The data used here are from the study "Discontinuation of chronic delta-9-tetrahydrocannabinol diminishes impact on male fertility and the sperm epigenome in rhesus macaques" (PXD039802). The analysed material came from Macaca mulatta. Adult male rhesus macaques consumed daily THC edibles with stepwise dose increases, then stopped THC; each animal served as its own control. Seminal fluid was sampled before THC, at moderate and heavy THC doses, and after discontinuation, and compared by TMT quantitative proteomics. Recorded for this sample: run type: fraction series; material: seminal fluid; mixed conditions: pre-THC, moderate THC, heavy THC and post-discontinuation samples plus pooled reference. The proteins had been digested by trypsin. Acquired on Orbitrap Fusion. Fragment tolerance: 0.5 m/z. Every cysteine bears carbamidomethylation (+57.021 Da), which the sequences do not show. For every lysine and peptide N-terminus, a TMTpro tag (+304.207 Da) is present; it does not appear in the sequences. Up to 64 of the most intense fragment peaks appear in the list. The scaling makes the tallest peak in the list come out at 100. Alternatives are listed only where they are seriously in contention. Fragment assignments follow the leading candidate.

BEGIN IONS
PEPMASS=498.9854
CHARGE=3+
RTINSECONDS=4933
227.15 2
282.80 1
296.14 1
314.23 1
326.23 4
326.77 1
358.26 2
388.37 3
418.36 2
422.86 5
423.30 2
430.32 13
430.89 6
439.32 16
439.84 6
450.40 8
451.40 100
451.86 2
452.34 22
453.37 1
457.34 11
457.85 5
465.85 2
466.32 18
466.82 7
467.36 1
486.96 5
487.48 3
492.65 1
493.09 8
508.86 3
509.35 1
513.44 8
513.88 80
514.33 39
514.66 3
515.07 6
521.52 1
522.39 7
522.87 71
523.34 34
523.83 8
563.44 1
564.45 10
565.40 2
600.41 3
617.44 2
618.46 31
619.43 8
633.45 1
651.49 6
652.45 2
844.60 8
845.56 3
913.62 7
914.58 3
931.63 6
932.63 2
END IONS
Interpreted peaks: 451.40 is y1, 564.45 is y2, 651.49 is y3, 326.23 is y3++, 439.32 is y5++, 618.46 is b3, 844.60 is b5, 422.86 is b5++, 931.63 is b6, 466.32 is b6++, 522.87 is b7++, 430.32 is y5-H2O++, 486.96 is y6-H2O++, 600.41 is b3-H2O, 913.62 is b6-H2O, 457.34 is b6-H2O++, 513.88 is b7-H2O++, 493.09 is p-H2O+++, 565.40 is y2 iso1, 619.43 is b3 iso1, 652.45 is y3 iso1, 845.56 is b5 iso1, 914.58 is b6-H2O iso1, 932.63 is b6 iso1
Leading candidate: ISLPESLK
Confidence: near certain
Calculated monoisotopic mass: 1493.9314 Da
Error: +2.0 ppm
Intensity explained: 68%
Observed mass: 1493.934 Da
Order not shown by the fragments: I1-L3, P4-E5